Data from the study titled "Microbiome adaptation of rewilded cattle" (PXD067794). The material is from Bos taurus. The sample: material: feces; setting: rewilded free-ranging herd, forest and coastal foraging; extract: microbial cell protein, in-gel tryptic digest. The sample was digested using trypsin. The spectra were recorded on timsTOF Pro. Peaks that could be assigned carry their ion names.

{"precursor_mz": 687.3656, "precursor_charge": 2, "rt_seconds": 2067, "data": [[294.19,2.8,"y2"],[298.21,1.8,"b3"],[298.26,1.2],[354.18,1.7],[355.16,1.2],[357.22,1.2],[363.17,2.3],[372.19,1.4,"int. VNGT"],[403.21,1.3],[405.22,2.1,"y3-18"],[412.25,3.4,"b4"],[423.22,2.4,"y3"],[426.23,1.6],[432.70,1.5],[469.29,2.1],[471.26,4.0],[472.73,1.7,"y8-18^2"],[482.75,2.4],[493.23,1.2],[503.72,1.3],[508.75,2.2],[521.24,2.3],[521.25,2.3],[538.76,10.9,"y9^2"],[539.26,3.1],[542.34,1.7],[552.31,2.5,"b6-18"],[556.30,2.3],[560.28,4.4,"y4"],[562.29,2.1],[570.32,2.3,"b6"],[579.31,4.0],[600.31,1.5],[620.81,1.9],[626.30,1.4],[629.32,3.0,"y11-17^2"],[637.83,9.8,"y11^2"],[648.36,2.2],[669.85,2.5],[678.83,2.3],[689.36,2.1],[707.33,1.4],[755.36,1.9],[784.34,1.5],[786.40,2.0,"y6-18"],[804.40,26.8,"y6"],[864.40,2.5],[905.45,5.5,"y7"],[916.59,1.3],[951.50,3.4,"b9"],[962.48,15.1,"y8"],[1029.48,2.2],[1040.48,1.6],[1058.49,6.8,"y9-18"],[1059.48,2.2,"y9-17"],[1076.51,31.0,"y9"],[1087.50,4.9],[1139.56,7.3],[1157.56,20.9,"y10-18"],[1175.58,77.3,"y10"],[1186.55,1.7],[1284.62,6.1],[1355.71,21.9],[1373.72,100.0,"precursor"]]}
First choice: VVVNGTPFHEFK
ID confidence: 99%
Close rivals: -
Mods: none
Molecular formula: C65H96N16O17
Monoisotopic mass: 1372.7139 Da
Error: +2.0 ppm
Explained intensity: 75%
Bond coverage: 9 of 11
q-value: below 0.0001